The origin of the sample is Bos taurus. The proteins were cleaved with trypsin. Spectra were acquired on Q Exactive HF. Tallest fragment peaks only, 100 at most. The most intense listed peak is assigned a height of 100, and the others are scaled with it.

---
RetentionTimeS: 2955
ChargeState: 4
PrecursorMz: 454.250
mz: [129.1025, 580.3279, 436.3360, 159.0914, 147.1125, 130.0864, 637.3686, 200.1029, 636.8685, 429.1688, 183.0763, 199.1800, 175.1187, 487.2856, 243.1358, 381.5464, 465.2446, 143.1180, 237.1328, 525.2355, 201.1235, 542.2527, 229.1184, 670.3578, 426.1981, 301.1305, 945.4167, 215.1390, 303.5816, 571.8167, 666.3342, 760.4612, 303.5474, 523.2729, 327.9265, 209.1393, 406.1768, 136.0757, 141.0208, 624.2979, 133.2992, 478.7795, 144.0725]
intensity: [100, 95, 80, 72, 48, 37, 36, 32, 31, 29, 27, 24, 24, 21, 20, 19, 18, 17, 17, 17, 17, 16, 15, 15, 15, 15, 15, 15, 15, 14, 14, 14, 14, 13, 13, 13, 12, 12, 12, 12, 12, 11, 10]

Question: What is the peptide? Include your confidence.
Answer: AQNDLIWNVKDELKK (prob. 0.99)

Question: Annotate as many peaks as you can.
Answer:
- 129.1025: y1-H2O
- 130.0864: y1-NH3
- 147.1125: y1
- 159.0914: immonium W
- 183.0763: b2-NH3
- 200.1029: b2
- 201.1235: internal-DL-CO
- 215.1390: internal-EL-CO
- 229.1184: internal-DL
- 243.1358: internal-EL
- 301.1305: internal-WN
- 429.1688: b4
- 478.7795: y8-NH3++
- 487.2856: y8++
- 525.2355: b5-NH3
- 542.2527: b5
- 571.8167: y9-NH3++
- 580.3279: y9++
- 636.8685: y10++
- 637.3686: y10++ M+1
- 760.4612: y6

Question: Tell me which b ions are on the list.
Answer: b2, b4 and b5.

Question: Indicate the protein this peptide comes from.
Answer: Poly [ADP-ribose] polymerase 1 (PARP1, P18493), residues 243 to 257.

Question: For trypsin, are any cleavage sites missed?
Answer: 2, located after K10 and K14.